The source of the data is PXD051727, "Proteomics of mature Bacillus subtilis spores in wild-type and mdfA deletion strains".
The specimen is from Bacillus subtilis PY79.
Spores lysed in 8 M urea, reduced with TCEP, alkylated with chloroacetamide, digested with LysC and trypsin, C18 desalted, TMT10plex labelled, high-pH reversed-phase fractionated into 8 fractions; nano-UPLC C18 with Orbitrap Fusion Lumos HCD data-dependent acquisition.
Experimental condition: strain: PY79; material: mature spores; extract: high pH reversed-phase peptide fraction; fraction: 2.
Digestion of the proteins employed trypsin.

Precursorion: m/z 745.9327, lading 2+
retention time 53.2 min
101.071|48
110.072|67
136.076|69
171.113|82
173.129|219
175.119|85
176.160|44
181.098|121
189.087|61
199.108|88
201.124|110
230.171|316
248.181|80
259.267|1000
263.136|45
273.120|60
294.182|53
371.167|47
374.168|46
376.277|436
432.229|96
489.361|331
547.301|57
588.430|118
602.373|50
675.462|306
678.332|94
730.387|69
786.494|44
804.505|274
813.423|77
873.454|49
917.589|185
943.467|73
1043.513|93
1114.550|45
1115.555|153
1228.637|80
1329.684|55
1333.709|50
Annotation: 101.071 is imm Q, 173.129 is a2+, 201.124 is b2+, 230.171 is whole tag, 273.120 is internal-SGQ, 374.168 is internal-TSGQ, 376.277 is y1+, 489.361 is y2+, 588.430 is y3+, 675.462 is y4+, 786.494 is y5-H2O+, 804.505 is y5+, 917.589 is y6+
First choice: TVTSGQLESVIK[TMT6plex]
Match confidence: very strong, 99%
Mods: a TMT 6/10/11-plex tag on K12
Formula: C62[13C]4H116N15[15N]O22
Calculated mass: 1489.8555 Da
Protein match: Phenylalanine--tRNA ligase beta subunit (pheT, P17922)
Protein positions: 726-737
Neutral mass: 1489.851 Da